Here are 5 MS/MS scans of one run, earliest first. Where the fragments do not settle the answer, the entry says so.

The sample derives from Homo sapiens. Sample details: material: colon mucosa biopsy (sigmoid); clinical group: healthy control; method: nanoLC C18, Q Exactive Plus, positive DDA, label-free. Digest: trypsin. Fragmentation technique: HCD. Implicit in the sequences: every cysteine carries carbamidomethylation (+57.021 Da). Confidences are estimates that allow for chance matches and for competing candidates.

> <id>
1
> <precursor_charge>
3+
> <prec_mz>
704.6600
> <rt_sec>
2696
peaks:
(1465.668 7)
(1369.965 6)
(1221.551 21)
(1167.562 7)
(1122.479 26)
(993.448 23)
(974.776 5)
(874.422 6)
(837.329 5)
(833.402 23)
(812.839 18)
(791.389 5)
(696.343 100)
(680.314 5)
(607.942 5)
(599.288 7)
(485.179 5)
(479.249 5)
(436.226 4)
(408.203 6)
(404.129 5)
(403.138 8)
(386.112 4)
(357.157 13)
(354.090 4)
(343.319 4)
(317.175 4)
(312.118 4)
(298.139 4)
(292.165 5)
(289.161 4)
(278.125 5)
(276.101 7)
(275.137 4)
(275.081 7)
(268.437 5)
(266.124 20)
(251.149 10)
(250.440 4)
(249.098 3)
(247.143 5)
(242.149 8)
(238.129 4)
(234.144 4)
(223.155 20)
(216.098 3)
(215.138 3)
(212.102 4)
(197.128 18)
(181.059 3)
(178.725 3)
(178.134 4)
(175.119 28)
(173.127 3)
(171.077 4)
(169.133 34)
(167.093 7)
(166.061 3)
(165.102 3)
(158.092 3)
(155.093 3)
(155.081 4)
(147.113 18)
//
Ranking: {"YKPVCNQVECHPYFNR via the M+1 peak": "85%", "something else": "15%"}
Modifications: only the fixed ones | Theoretical neutral mass: 2109.9513 Da | Intensity explained: 55% | Protein match: Aldo-keto reductase family 1 member C3 (AKR1C3, P42330) | Precursor neutral mass: 2110.958 Da (M+1 peak)
Annotation:
* 158.09 = y1-NH3
* 169.13 = internal PV-CO
* 175.12 = y1
* 197.13 = internal PV
* 275.08 = internal CN
* 275.14 = b2-NH3
* 289.16 = y2
* 292.17 = b2
* 357.16 = internal PVC
* 403.14 = internal CNQ
* 436.23 = y3
* 599.29 = y4
* 696.34 = y5
* 833.40 = y6
* 993.45 = y7
* 1122.48 = y8
* 1221.55 = y9

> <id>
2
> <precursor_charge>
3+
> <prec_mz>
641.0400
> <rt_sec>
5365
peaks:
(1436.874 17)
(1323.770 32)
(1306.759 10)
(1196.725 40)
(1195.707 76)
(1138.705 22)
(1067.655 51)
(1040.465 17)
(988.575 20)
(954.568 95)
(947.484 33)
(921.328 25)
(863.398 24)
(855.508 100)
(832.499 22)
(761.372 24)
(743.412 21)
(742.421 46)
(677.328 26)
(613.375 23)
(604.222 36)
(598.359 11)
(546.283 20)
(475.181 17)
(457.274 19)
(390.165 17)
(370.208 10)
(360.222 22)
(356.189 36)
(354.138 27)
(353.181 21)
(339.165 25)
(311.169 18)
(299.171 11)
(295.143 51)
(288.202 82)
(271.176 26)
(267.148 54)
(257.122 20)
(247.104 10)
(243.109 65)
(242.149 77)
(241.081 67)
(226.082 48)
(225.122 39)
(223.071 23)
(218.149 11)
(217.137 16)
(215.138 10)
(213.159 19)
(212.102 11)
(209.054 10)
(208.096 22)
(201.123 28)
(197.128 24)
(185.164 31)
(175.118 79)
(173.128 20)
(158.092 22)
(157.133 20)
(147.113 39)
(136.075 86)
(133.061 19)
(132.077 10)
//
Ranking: {"LQNQLQGAIVIERPNVK via the M+1 peak": "90%"}
Modifications: none | Theoretical neutral mass: 1919.0952 Da | Intensity explained: 38% | Protein match: Vacuolar protein sorting-associated protein 4B (VPS4B, O75351) | Precursor neutral mass: 1920.098 Da (M+1 peak)
Annotation:
* 147.11 = y1
* 225.12 = b2-NH3
* 242.15 = b2
* 257.12 = internal QGA
* 299.17 = internal LQG
* 311.17 = internal PNV
* 339.17 = b3-NH3
* 356.19 = b3
* 360.22 = y3
* 370.21 = internal QLQ
* 457.27 = y4
* 598.36 = y11 2+
* 613.38 = y5
* 742.42 = y6
* 855.51 = y7
* 954.57 = y8
* 1067.66 = y9
* 1138.71 = y10
* 1195.71 = y11
* 1306.76 = y12-NH3
* 1323.77 = y12

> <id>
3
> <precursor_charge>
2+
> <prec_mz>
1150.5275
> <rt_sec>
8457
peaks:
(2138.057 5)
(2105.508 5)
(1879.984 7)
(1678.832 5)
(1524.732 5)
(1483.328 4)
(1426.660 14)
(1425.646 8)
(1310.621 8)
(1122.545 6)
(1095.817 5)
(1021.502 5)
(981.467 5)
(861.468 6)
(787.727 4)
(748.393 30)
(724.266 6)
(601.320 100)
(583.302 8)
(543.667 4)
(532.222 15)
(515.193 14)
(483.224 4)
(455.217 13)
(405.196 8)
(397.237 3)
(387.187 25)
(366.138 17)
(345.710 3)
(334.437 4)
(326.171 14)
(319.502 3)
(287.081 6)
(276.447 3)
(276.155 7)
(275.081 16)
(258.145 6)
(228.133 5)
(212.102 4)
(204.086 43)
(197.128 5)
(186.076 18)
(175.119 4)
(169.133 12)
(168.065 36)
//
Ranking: {"GSCNLSR[+0.9840]VDSTTCLFPVEEK": "90%"}
Modifications: citrullination on R7 | Theoretical neutral mass: 2299.0460 Da | Intensity explained: 61% | Protein match: Glutamine--fructose-6-phosphate aminotransferase [isomerizing] 1 (GFPT1, Q06210) | Precursor neutral mass: 2299.040 Da
Annotation:
* 169.13 = internal PV-CO
* 197.13 = internal PV
* 228.13 = internal NL
* 258.15 = y2-H2O
* 275.08 = internal CN
* 276.16 = y2
* 287.08 = b3-H2O
* 326.17 = internal PVE
* 387.19 = y3-H2O
* 405.20 = y3
* 455.22 = internal PVEE
* 515.19 = b5-NH3
* 532.22 = b5
* 583.30 = y5-H2O
* 601.32 = y5
* 748.39 = y6
* 861.47 = y7
* 1021.50 = y8
* 1122.55 = y9
* 1310.62 = y11
* 1425.65 = y12
* 1524.73 = y13

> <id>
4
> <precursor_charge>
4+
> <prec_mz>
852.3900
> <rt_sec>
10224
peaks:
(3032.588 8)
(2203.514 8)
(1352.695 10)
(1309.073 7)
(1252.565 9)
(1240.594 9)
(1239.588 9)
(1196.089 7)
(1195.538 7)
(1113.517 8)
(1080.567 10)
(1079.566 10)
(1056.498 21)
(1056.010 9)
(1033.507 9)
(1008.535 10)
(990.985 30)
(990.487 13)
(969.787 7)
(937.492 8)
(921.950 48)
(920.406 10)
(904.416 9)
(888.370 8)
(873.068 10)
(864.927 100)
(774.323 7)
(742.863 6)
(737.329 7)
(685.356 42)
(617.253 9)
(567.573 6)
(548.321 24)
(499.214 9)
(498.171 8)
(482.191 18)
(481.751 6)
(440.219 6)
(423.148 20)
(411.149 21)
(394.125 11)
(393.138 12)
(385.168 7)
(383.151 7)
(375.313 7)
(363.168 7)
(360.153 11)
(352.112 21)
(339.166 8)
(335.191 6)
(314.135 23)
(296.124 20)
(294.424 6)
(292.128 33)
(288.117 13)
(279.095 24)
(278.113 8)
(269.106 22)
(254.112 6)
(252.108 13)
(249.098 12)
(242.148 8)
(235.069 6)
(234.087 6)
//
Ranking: {"NPTDAYQLN[+0.9840]YDMHNPFDICAASYRPIYR": "40%", "N[+0.9840]PTDAYQLNYDMHNPFDICAASYRPIYR": "25%", "NPTDAYQLNYDMHNPFDICAASYRPIYR via the M+1 peak": "15%", "NPTDAYQ[+0.9840]LNYDMHNPFDICAASYRPIYR": "5%"}
Protein match: Coatomer subunit alpha (COPA, P53621) | Precursor neutral mass: 3405.531 Da
Annotation, assuming the first:
* 242.15 = internal QL
* 252.11 = internal HN
* 269.11 = internal MH
* 279.10 = internal N[+0.9840]Y
* 288.12 = internal TDA
* 292.13 = internal YQ
* 296.12 = b3-NH3
* 314.14 = internal PTD
* 360.15 = internal PFD
* 363.17 = internal AYQ
* 383.15 = internal MHN
* 394.13 = internal N[+0.9840]YD
* 411.15 = b4-NH3
* 482.19 = b5-NH3
* 499.21 = b5
* 548.32 = y4
* 685.36 = y11 2+
* 742.86 = y12 2+
* 774.32 = b13-NH3 2+
* 864.93 = y14 2+
* 873.07 = y21 3+
* 888.37 = b15 2+
* 921.95 = y15 2+
* 937.49 = y7-NH3
* 990.49 = y16 2+
* 1008.54 = y8-NH3
* 1056.01 = y17 2+
* 1079.57 = y9-NH3
* 1080.57 = y9-NH3 iso1
* 1113.52 = y18 2+
* 1239.59 = y10-NH3
* 1240.59 = y10-NH3 iso1
* 1252.57 = y20 2+
* 1352.70 = y11-NH3

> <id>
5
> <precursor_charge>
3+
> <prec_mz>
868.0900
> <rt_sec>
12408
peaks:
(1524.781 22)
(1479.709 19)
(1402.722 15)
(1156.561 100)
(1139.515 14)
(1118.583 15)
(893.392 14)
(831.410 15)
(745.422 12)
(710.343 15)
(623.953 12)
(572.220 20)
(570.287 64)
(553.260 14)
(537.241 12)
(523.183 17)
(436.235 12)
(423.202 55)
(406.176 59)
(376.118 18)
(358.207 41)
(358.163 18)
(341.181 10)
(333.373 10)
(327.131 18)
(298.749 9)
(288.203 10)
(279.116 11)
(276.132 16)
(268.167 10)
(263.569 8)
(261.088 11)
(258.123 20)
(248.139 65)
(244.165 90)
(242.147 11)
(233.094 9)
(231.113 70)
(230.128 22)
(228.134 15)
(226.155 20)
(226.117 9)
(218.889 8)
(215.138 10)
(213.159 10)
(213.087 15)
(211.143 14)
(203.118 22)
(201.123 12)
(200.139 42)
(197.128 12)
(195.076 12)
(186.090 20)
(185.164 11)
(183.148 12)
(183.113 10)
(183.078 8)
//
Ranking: {"QFFMEDIVLANHPDIFNPDNPK via the M+1 peak": "90%"}
Modifications: none | Theoretical neutral mass: 2600.2370 Da | Intensity explained: 57% | Protein match: Double-strand break repair protein MRE11 (MRE11, P49959) | Precursor neutral mass: 2601.248 Da (M+1 peak)
Annotation:
* 185.16 = internal IV-CO
* 213.09 = internal PD
* 213.16 = internal IV
* 226.16 = y2-H2O
* 233.09 = internal ME-CO
* 244.17 = y2
* 248.14 = a2
* 258.12 = b2-H2O
* 261.09 = internal ME
* 276.13 = b2
* 279.12 = internal FM
* 327.13 = internal NPD
* 341.18 = y3-NH3
* 358.16 = internal EDI
* 358.21 = y3
* 376.12 = internal MED
* 406.18 = b3-NH3
* 423.20 = b3
* 523.18 = internal FMED
* 553.26 = y5-NH3
* 570.29 = y5
* 893.39 = b7-H2O
* 1156.56 = y10